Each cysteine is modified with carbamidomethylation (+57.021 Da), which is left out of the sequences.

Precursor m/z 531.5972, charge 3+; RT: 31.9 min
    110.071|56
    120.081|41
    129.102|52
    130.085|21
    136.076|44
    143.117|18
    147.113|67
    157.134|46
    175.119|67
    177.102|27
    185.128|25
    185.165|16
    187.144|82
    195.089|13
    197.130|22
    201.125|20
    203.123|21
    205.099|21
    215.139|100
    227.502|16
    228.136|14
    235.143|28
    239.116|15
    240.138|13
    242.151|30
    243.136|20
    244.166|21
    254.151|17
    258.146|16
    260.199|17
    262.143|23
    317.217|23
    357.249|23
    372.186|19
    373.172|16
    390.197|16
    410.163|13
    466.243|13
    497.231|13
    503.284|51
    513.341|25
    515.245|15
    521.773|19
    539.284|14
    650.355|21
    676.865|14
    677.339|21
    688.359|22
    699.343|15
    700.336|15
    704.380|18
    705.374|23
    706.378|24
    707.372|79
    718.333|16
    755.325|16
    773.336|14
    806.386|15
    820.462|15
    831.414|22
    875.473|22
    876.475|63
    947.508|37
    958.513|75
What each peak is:
- y1 +K, 147.113
- y2 +D, 262.143
- y3 +Q, 390.197
- y4 +L, 503.284
- y5 +F, 650.355
- y6 +G, 707.372
- y7 +L, 820.462
- b2 +EK, 258.146
- b4 +QE, 515.245
- b6 +EE, 773.336
- y1-H2O, 129.102
- y1-NH3, 130.085
- y3-H2O, 372.186
- y3-NH3, 373.172
- y4-H2O(2+), 243.136
- y8-H2O(2+), 466.243
- b2-H2O, 240.138
- b4-H2O, 497.231
- b6-H2O, 755.325
- F immonium, 120.081
ID: EKQEEELGFLQDK
Confidence: 0.99
Next best: nothing close
PTMs: none | Chemical formula: C69H109N17O26 | Calculated monoisotopic mass: 1591.7730 Da | Share of listed intensity explained: 30% | Bond coverage: 9 of 12 | Taxon: Bos taurus | Order not fixed by the main ion series: E1-K2, Q3-E4

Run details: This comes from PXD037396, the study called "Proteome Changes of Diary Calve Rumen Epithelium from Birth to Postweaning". The sample was obtained from Bos taurus. Recorded for this sample: strain: Holstein; material: rumen epithelium. The protein sample was treated with trypsin for digestion. Run on Q Exactive HF, fragmented with HCD.